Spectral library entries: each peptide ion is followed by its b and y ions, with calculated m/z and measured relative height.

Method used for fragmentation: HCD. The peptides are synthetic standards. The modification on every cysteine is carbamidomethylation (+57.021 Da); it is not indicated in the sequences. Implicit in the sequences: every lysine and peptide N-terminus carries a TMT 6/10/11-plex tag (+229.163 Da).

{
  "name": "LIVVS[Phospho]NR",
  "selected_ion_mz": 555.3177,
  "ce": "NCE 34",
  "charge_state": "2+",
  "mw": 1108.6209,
  "data": {"175.119": [86, "y1"], "289.162": [31, "y2"], "343.254": [100, "b1"], "456.338": [69, "b2"], "654.475": [11, "b4"]}
}

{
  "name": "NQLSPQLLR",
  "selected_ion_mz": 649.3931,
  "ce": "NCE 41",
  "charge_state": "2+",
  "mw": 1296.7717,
  "data": {"175.119": [78, "y1"], "288.203": [9, "y2"], "344.213": [35, "b1"], "401.287": [9, "y3"], "472.272": [60, "b2"], "529.346": [2, "y4"], "585.356": [51, "b3"], "626.398": [28, "y5"], "672.388": [100, "b4"], "713.430": [27, "y6"], "769.441": [2, "b5"], "826.515": [22, "y7"], "897.499": [53, "b6"], "954.573": [18, "y8"], "1010.583": [13, "b7"]}
}

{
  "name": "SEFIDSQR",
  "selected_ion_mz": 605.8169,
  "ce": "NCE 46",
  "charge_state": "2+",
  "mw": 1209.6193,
  "data": {"175.119": [76, "y1"], "303.178": [6, "y2"], "317.202": [22, "b1"], "390.210": [85, "y3"], "446.245": [100, "b2"], "505.237": [7, "y4"], "593.313": [66, "b3"], "706.397": [13, "b4"], "765.389": [11, "y6"], "821.424": [44, "b5"], "908.456": [4, "b6"]}
}

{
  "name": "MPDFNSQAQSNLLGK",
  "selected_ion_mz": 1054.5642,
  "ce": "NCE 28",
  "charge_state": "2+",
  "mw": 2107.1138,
  "data": {"361.211": [100, "b1"], "376.276": [19, "y1"], "433.297": [53, "y2"], "458.263": [2, "b2"], "546.381": [23, "y3"], "573.290": [62, "b3"], "659.465": [8, "y4"], "720.359": [8, "b4"], "773.508": [7, "y5"], "834.402": [9, "b5"], "860.540": [14, "y6"], "874.462": [38, "y14(2+)"], "921.434": [5, "b6"], "988.599": [10, "y7"], "1049.492": [7, "b7"], "1059.636": [11, "y8"], "1120.529": [6, "b8"], "1187.695": [3, "y9"], "1248.588": [4, "b9"], "1274.727": [5, "y10"], "1335.620": [2, "b10"], "1388.770": [3, "y11"], "1449.663": [2, "b11"], "1535.838": [7, "y12"], "1562.747": [2, "b12"], "1675.831": [2, "b13"], "1747.918": [5, "y14"]}
}

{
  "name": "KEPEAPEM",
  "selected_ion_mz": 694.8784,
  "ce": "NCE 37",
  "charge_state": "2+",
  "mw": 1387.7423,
  "data": {"150.058": [2, "y1"], "279.101": [6, "y2"], "376.154": [32, "y3"], "447.191": [5, "y4"], "471.787": [100, "b4(2+)"], "507.305": [50, "b5(2+)"], "555.832": [14, "b6(2+)"], "587.428": [19, "b1"], "620.353": [26, "b7(2+)"], "673.286": [3, "y6"], "716.471": [28, "b2"], "813.523": [2, "b3"], "942.566": [41, "b4"], "1013.603": [25, "b5"]}
}